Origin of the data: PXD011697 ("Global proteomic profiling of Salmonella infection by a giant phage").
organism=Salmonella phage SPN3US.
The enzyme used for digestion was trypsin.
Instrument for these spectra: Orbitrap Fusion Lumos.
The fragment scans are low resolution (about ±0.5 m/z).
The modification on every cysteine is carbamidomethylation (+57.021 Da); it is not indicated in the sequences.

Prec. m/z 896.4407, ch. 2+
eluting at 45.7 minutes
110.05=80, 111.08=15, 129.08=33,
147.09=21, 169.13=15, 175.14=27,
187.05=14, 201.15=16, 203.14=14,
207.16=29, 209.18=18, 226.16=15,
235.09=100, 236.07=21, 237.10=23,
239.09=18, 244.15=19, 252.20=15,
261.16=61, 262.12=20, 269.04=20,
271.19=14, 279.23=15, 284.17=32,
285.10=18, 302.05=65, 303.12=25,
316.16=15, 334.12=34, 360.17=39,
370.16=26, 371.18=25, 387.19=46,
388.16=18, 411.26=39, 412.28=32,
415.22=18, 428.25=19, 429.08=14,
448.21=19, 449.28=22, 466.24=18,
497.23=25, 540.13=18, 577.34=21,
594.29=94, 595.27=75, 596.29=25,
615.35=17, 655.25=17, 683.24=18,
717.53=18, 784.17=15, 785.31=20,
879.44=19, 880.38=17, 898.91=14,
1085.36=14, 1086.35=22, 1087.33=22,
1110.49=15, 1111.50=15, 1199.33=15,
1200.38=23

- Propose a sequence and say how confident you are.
    VSDIMHTGDEIPHVNK, confident, 99%

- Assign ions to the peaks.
  110.05 = Imm-H | 129.08 = y1-H2O | 147.09 = y1 | 169.13 = b2-H2O | 187.05 = b2 | 261.16 = y2 | 284.17 = b3-H2O | 302.05 = b3 | 360.17 = y3 | 387.19 = a4 | 415.22 = b4 | 497.23 = y4 | 594.29 = y5 | 655.25 = a6 | 683.24 = b6 | 1085.36 = b10